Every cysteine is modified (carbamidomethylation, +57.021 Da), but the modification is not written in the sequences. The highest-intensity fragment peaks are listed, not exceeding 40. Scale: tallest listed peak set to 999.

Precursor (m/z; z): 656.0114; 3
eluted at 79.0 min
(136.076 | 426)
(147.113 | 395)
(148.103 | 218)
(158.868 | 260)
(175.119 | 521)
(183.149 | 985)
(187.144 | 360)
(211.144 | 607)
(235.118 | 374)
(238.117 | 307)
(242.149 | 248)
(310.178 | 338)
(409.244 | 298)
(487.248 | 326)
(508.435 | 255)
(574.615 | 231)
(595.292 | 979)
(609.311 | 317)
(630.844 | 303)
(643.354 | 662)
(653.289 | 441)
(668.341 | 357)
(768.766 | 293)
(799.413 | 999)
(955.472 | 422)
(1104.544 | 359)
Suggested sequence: GTPLPPWLDQFAPHVYK
How sure: 90%
Mods: none
Chemical formula: C96H136N22O23
Monoisotopic mass: 1965.0149 Da
Precursor mass error: -1.3 ppm
Explained intensity: 36%
Protein: Uncharacterized protein (ASPBRDRAFT_129606, A0A1L9UDM2)
Species: Aspergillus brasiliensis
Measured neutral mass: 1965.012 Da
Assignments:
mz,ion
799.41,y13(2+)
643.35,y5
136.08,Imm-Y
147.11,y1
1104.54,y9
310.18,y2
609.31,y10(2+)
238.12,b3-H2O
409.24,y3

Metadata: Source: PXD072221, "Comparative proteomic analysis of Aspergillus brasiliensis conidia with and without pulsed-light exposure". This one is from Aspergillus brasiliensis CBS 101740. Sample conditions: strain: CBS 101740; material: conidia; treatment: untreated control; dose: 0 J/cm2. Cleaved with trypsin. The peptides were measured on Q Exactive HF.